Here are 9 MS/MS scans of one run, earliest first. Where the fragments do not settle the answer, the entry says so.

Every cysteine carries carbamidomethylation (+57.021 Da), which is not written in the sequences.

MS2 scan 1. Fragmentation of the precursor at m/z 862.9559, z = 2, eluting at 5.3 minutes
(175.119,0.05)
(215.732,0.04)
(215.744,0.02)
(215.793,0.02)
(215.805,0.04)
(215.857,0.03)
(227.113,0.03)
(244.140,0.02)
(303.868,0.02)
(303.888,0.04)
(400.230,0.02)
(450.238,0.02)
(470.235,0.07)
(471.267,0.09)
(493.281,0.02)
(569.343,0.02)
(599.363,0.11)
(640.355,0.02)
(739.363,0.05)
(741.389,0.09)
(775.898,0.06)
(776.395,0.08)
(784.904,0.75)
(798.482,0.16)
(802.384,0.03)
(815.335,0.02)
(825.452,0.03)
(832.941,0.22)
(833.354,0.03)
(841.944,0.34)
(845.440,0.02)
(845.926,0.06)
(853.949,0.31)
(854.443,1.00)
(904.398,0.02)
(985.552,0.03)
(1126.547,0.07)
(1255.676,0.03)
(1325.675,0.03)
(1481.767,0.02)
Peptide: SRPEHHRPEAKPQR 90%
Precursor error: -0.4 ppm | Neutral mass: 1723.897 Da | Order taken from the database: S1-R2, P3-E4, H5-R7, P8-E9, A10-K11, P12-Q13
Fragment annotation:
(175.119,0.05) [y1]
(215.732,0.04) [?]
(215.744,0.02) [?]
(215.793,0.02) [?]
(215.805,0.04) [?]
(215.857,0.03) [?]
(227.113,0.03) [b2-NH3]
(244.140,0.02) [b2]
(303.868,0.02) [?]
(303.888,0.04) [?]
(400.230,0.02) [y3]
(450.238,0.02) [?]
(470.235,0.07) [b4]
(471.267,0.09) [?]
(493.281,0.02) [?]
(569.343,0.02) [?]
(599.363,0.11) [y5]
(640.355,0.02) [?]
(739.363,0.05) [?]
(741.389,0.09) [y12²⁺]
(775.898,0.06) [b13²⁺]
(776.395,0.08) [b13²⁺ 13C]
(784.904,0.75) [?]
(798.482,0.16) [?]
(802.384,0.03) [?]
(815.335,0.02) [?]
(825.452,0.03) [y7]
(832.941,0.22) [?]
(833.354,0.03) [?]
(841.944,0.34) [?]
(845.440,0.02) [?]
(845.926,0.06) [?]
(853.949,0.31) [precursor-H2O²⁺]
(854.443,1.00) [precursor-NH3²⁺]
(904.398,0.02) [?]
(985.552,0.03) [?]
(1126.547,0.07) [b9]
(1255.676,0.03) [y10]
(1325.675,0.03) [b11]
(1481.767,0.02) [y12]

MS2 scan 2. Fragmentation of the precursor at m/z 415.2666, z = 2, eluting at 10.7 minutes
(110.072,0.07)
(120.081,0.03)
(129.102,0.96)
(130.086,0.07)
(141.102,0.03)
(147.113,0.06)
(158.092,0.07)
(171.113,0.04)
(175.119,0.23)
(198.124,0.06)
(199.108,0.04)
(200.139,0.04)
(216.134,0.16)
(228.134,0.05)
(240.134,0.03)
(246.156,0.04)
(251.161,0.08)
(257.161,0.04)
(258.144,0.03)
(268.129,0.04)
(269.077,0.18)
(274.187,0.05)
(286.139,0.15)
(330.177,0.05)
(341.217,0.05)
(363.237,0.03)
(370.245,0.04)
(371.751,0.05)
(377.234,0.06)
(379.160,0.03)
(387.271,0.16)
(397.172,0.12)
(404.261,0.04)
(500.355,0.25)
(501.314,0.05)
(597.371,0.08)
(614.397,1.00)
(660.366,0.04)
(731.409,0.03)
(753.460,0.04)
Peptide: SKNILVR 98%
Precursor error: +0.6 ppm | Neutral mass: 828.519 Da | Order taken from the database: none
Fragment annotation:
(110.072,0.07) [?]
(120.081,0.03) [?]
(129.102,0.96) [?]
(130.086,0.07) [?]
(141.102,0.03) [?]
(147.113,0.06) [?]
(158.092,0.07) [y1-NH3]
(171.113,0.04) [?]
(175.119,0.23) [y1]
(198.124,0.06) [b2-H2O]
(199.108,0.04) [b2-NH3]
(200.139,0.04) [internal NI-CO]
(216.134,0.16) [b2]
(228.134,0.05) [internal NI]
(240.134,0.03) [?]
(246.156,0.04) [?]
(251.161,0.08) [?]
(257.161,0.04) [y2-NH3]
(258.144,0.03) [?]
(268.129,0.04) [?]
(269.077,0.18) [?]
(274.187,0.05) [y2]
(286.139,0.15) [?]
(330.177,0.05) [b3]
(341.217,0.05) [internal NIL]
(363.237,0.03) [y6-NH3²⁺]
(370.245,0.04) [y3-NH3]
(371.751,0.05) [y6²⁺]
(377.234,0.06) [?]
(379.160,0.03) [?]
(387.271,0.16) [y3]
(397.172,0.12) [?]
(404.261,0.04) [?]
(500.355,0.25) [y4]
(501.314,0.05) [?]
(597.371,0.08) [y5-NH3]
(614.397,1.00) [y5]
(660.366,0.04) [?]
(731.409,0.03) [?]
(753.460,0.04) [?]

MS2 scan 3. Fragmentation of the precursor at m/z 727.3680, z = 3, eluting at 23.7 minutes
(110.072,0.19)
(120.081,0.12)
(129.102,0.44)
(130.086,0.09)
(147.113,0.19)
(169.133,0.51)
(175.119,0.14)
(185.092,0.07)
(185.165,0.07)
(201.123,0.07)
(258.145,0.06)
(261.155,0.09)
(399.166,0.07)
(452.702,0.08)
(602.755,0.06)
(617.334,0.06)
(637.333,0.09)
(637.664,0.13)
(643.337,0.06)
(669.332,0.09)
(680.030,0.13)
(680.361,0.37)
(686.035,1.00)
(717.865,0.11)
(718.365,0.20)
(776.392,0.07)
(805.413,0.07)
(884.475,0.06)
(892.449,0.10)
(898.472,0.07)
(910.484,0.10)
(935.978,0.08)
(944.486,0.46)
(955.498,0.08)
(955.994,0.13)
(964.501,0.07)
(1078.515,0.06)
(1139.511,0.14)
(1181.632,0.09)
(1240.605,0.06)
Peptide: unknown
Neutral mass: 2179.082 Da

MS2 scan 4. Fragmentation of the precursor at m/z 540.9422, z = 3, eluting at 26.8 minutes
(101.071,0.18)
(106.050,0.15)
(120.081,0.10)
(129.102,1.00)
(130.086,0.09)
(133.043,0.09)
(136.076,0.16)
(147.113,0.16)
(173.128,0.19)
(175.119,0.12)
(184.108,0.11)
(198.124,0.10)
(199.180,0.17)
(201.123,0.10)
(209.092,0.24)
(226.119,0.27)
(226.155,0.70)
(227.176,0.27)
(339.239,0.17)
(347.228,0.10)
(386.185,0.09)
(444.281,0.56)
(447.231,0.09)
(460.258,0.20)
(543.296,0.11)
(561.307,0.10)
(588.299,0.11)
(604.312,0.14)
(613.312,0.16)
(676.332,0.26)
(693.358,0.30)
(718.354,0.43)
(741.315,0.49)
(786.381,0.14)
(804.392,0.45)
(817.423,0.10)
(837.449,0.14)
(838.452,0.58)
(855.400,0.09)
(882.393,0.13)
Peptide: KMTVTDQVNCPKLS 99%
Precursor error: +2.3 ppm | Neutral mass: 1619.805 Da | Order taken from the database: K1-V4, K12-L13
Fragment annotation:
(101.071,0.18) [Imm-Q]
(106.050,0.15) [y1]
(120.081,0.10) [?]
(129.102,1.00) [?]
(130.086,0.09) [?]
(133.043,0.09) [Imm-C(cam)]
(136.076,0.16) [?]
(147.113,0.16) [?]
(173.128,0.19) [?]
(175.119,0.12) [?]
(184.108,0.11) [?]
(198.124,0.10) [?]
(199.180,0.17) [?]
(201.123,0.10) [y2-H2O]
(209.092,0.24) [?]
(226.119,0.27) [?]
(226.155,0.70) [?]
(227.176,0.27) [?]
(339.239,0.17) [internal PKL]
(347.228,0.10) [y3]
(386.185,0.09) [internal CPK]
(444.281,0.56) [y4]
(447.231,0.09) [?]
(460.258,0.20) [b4]
(543.296,0.11) [b5-H2O]
(561.307,0.10) [b5]
(588.299,0.11) [?]
(604.312,0.14) [y5]
(613.312,0.16) [?]
(676.332,0.26) [b6]
(693.358,0.30) [?]
(718.354,0.43) [y6]
(741.315,0.49) [?]
(786.381,0.14) [b7-H2O]
(804.392,0.45) [b7]
(817.423,0.10) [y7]
(837.449,0.14) [?]
(838.452,0.58) [?]
(855.400,0.09) [?]
(882.393,0.13) [?]

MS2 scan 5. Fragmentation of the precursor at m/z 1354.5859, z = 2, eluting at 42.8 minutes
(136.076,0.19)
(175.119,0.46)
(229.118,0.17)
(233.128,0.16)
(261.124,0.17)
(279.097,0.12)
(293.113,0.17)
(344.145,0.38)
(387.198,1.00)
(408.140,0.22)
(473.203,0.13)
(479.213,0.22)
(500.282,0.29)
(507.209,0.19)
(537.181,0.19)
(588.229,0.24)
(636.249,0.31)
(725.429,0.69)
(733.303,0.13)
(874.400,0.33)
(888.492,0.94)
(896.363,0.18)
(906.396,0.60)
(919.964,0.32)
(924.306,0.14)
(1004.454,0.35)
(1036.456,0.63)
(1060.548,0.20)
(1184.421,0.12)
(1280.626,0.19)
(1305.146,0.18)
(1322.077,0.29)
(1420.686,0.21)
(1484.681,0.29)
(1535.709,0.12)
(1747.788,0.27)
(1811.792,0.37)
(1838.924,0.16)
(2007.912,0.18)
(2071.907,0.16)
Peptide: not identified
Neutral mass: 2707.157 Da

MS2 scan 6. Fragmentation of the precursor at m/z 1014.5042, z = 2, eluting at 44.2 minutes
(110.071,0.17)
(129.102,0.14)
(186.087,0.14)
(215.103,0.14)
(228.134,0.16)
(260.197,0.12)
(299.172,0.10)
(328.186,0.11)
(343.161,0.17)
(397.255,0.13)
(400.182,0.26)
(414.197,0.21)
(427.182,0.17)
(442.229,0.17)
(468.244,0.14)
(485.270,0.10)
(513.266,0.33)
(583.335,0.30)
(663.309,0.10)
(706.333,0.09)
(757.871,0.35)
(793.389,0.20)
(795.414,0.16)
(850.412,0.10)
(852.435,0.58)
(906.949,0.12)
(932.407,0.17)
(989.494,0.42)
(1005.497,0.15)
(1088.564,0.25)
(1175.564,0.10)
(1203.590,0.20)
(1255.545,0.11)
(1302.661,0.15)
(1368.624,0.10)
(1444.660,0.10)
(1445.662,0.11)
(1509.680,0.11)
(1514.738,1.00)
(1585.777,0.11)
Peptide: unassigned
Neutral mass: 2026.994 Da

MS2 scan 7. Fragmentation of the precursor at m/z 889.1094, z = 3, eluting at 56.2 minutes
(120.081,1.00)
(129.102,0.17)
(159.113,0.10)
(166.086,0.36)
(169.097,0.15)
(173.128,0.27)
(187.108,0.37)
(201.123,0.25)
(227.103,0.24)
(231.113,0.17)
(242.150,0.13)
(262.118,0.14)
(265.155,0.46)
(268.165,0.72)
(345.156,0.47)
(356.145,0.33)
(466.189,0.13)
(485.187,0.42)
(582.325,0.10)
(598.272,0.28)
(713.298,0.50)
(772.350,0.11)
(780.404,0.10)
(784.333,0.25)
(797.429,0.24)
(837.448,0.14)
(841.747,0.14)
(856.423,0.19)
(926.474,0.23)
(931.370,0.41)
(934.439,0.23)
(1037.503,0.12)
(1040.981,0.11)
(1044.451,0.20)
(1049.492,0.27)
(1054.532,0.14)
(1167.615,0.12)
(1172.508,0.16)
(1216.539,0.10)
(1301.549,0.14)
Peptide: no reliable match
Neutral mass: 2664.306 Da

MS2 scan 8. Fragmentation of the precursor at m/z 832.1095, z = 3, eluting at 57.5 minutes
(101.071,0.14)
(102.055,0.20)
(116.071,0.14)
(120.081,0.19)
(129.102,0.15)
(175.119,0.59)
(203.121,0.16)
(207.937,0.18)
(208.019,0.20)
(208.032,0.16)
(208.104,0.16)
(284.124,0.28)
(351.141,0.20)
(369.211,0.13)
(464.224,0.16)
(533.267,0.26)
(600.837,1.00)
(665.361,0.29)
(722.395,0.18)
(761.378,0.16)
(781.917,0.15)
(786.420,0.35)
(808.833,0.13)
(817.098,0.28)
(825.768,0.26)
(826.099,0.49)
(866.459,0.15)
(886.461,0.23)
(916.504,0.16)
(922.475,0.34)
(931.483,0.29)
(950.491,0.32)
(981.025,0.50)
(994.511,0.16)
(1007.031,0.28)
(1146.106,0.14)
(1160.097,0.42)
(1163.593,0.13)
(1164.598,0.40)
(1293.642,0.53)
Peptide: none found
Neutral mass: 2493.307 Da

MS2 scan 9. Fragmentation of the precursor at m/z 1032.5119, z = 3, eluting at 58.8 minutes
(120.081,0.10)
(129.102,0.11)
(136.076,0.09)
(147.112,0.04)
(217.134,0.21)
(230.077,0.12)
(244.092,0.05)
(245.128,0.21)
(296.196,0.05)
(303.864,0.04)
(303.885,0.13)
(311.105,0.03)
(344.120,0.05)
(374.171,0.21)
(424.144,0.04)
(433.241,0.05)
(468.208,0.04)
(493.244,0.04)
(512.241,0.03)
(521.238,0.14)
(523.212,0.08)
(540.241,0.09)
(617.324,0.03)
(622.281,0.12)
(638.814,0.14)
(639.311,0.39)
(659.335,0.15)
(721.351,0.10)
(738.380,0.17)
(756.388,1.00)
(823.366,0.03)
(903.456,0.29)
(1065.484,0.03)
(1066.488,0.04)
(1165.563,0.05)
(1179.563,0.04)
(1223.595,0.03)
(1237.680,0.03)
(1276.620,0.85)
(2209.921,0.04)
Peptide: not identified
Neutral mass: 3094.514 Da

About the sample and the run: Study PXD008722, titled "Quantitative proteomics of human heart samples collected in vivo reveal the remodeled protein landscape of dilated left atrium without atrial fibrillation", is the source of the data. The sample comes from Homo sapiens. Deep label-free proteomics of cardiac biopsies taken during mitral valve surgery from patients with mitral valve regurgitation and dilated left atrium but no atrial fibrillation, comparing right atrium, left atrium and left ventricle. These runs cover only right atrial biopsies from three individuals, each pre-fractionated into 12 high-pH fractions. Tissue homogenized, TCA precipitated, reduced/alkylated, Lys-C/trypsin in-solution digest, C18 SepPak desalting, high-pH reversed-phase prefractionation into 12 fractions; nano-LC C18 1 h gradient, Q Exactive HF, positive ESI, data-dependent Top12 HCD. Sample conditions: material: right atrium biopsy; clinical group: mitral valve regurgitation; fraction: 10. Digestion protease: trypsin. The peptide ions were fragmented by HCD.